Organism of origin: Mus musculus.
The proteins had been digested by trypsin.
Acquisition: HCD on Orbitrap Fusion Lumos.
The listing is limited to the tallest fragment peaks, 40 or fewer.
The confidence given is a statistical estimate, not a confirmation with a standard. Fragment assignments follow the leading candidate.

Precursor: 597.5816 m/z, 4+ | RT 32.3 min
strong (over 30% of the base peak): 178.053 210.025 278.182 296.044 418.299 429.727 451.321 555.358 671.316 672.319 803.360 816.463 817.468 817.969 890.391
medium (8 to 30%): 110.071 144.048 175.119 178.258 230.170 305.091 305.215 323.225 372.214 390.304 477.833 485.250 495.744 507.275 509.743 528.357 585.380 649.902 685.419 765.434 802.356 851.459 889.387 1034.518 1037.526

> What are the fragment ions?
110.071 immonium H
278.182 b2^2
305.215 whole tag
372.214 b4^2
390.304 a1
418.299 b1
429.727 b5^2
451.321 y1
477.833 y3^2
509.743 b6^2
528.357 y4^2
555.358 b2
585.380 y5^2
649.902 y6^2
685.419 y7^2
765.434 y8^2
851.459 y10^2

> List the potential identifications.
[+304.2071]-IHMGN[+0.9840]C[+57.0215]AENTAK[+304.2071]K[+304.2071]
Reliability: 99%

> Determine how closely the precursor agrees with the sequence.
The calculated value is m/z 597.5802, and the resulting error is +2.3 ppm.